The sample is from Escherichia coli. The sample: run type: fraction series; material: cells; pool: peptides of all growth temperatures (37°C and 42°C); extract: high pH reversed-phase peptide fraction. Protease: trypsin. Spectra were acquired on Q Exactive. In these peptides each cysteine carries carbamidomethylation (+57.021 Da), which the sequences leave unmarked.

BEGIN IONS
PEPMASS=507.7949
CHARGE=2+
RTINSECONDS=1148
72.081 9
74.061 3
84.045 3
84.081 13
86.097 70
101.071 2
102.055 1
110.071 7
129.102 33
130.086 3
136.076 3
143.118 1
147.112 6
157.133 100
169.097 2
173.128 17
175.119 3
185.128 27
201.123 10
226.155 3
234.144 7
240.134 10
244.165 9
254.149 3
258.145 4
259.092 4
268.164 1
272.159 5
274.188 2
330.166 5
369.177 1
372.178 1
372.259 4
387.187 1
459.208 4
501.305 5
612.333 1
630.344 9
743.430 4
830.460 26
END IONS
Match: AISLEEKPK (almost certain)
Calculated monoisotopic mass: 1013.5757 Da
Explained intensity: 90%
Bond coverage: 7 of 8
From protein: Glucose-1-phosphate thymidylyltransferase 2 (rffH, P61887)
Taxon: Escherichia coli
Fragment matches:
84.05,Imm-E-18
84.08,Imm-K-17
86.10,Imm-L/I
102.06,Imm-E
129.10,y1-18
130.09,y1-17
147.11,y1
157.13,a2
173.13,internal-IS-28
185.13,b2
201.12,internal-IS
226.16,y2-18
240.13,internal-EK-18
244.17,y2
254.15,b3-18
258.15,internal-EK
259.09,internal-EE
272.16,b3
330.17,internal-SLE
369.18,internal-EEK-18
372.18,internal-LEE
372.26,y3
387.19,internal-EEK
459.21,internal-SLEE
501.31,y4
612.33,y5-18
630.34,y5
743.43,y6
830.46,y7